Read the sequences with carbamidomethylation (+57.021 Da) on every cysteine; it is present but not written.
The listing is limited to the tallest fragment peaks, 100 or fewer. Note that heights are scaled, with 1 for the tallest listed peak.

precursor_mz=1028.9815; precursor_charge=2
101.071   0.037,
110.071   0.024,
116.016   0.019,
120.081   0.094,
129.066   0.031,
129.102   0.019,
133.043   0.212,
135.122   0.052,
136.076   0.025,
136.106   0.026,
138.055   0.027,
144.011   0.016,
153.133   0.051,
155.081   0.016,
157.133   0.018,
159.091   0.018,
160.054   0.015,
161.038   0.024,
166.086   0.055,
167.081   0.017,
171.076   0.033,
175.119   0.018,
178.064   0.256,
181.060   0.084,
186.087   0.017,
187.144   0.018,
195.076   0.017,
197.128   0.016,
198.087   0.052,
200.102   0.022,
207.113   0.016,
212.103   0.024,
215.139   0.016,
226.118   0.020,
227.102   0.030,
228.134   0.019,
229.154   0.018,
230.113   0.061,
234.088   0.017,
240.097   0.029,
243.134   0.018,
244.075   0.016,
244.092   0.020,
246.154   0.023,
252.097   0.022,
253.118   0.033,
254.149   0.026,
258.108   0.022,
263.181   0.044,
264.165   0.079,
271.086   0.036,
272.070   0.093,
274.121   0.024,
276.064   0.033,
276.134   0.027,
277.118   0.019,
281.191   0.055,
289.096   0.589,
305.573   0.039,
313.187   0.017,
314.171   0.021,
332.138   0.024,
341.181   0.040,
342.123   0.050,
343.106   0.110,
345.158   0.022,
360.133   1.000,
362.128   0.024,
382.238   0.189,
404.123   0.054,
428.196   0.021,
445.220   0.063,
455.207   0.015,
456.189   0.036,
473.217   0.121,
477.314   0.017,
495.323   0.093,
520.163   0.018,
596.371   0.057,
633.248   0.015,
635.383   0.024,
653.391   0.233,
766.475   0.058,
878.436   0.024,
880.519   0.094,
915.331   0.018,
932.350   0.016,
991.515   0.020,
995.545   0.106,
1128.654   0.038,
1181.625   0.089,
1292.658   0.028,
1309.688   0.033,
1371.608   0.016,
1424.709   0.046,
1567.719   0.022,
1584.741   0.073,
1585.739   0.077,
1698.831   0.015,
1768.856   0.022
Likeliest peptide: CQAICDQWDNLGTLTQK(+6) (0.99)
Modifications: a heavy SILAC label on K17; Cleavages seen: 15 of 16; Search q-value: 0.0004; Source protein: Alpha-actinin-3 (Actn3, O88990); Residues: 489-505; Species: Mus musculus; Measured neutral mass: 2055.948 Da; Order not shown by the fragments: C1-Q2
Ion assignments: imm. Q = 101.071 | a1+ = 133.043 | y1-H2O+ = 135.122 | y1-NH3+ = 136.106 | y1+ = 153.133 | imm. W = 159.091 | int. TL-CO = 187.144 | int. TL-H2O = 197.128 | int. QA = 200.102 | int. TQ-H2O = 212.103 | int. TL = 215.139 | int. NL = 228.134 | int. TQ = 230.113 | int. DQ = 244.092 | y2-H2O+ = 263.181 | y2-NH3+ = 264.165 | b2-H2O+ = 271.086 | b2-NH3+ = 272.070 | int. IC = 274.121 | int. CD = 276.064 | y2+ = 281.191 | b2+ = 289.096 | int. QAI = 313.187 | a3+ = 332.138 | b3-H2O+ = 342.123 | b3-NH3+ = 343.106 | int. AIC = 345.158 | b3+ = 360.133 | y3+ = 382.238 | int. CDQ = 404.123 | a4+ = 445.220 | b4-H2O+ = 455.207 | b4-NH3+ = 456.189 | b4+ = 473.217 | y4-H2O+ = 477.314 | y4+ = 495.323 | y5+ = 596.371 | b5+ = 633.248 | y6-H2O+ = 635.383 | y6+ = 653.391 | y7+ = 766.475 | y8+ = 880.519 | y9+ = 995.545 | y10+ = 1181.625 | y11-NH3+ = 1292.658 | y11+ = 1309.688 | y12+ = 1424.709 | y13-NH3+ = 1567.719 | y13+ = 1584.741 | y13+ isotope = 1585.739 | y15+ = 1768.856

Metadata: The biological source of the sample is Mus musculus. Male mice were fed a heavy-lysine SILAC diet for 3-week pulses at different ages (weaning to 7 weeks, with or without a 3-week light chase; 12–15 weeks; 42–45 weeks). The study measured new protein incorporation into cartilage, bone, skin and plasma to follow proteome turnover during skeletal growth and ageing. Experimental condition: treatment: pulsed SILAC heavy lysine diet. The proteins were cleaved with trypsin. Fragmentation technique: HCD.